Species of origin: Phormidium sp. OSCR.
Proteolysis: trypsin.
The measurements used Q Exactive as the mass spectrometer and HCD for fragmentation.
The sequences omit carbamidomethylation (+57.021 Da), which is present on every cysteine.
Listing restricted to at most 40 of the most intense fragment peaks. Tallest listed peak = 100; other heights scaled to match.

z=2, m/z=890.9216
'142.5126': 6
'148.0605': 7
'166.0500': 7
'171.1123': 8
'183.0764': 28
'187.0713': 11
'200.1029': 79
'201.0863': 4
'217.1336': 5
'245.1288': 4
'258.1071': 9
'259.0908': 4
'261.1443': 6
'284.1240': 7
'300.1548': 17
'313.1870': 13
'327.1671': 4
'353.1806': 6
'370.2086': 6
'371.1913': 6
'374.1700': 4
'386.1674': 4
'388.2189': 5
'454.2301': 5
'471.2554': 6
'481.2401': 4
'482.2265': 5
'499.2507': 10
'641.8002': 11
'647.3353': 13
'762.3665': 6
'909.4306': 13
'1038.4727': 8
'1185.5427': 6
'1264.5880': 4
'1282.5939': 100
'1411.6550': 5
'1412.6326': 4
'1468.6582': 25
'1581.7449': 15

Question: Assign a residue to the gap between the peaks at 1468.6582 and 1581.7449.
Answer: The spacing comes out at 113.0867. That corresponds to leucine or isoleucine (L/I), residue mass 113.0841.

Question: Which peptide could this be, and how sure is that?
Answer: AQLGEPFEFDRETLE - confident

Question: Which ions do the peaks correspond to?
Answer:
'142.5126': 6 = ?
'148.0605': 7 = y1
'166.0500': 7 = ?
'171.1123': 8 = LG internal
'183.0764': 28 = b2-NH3
'187.0713': 11 = GE internal
'200.1029': 79 = b2
'201.0863': 4 = ?
'217.1336': 5 = PF-CO internal
'245.1288': 4 = PF internal
'258.1071': 9 = ?
'259.0908': 4 = ?
'261.1443': 6 = y2
'284.1240': 7 = GEP internal
'300.1548': 17 = LGE internal
'313.1870': 13 = b3
'327.1671': 4 = ?
'353.1806': 6 = b4-NH3
'370.2086': 6 = b4
'371.1913': 6 = ?
'374.1700': 4 = EPF internal
'386.1674': 4 = ?
'388.2189': 5 = ?
'454.2301': 5 = ?
'471.2554': 6 = a5
'481.2401': 4 = b5-H2O
'482.2265': 5 = b5-NH3
'499.2507': 10 = b5
'641.8002': 11 = y10^2+
'647.3353': 13 = y5
'762.3665': 6 = y6
'909.4306': 13 = y7
'1038.4727': 8 = y8
'1185.5427': 6 = y9
'1264.5880': 4 = y10-H2O
'1282.5939': 100 = y10
'1411.6550': 5 = ?
'1412.6326': 4 = ?
'1468.6582': 25 = y12
'1581.7449': 15 = y13

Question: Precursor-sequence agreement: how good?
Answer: The expected m/z is 890.9230, making the error -1.6 ppm.

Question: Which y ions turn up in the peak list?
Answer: y1, y2, y5, y6, y7, y8, y9, y10, y12 and y13.

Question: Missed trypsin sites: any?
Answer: Yes: after R11 (1 in all).

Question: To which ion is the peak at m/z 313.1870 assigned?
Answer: Assignment for m/z 313.1870: b3, i.e. the first 3 residues (AQL), charge 1+.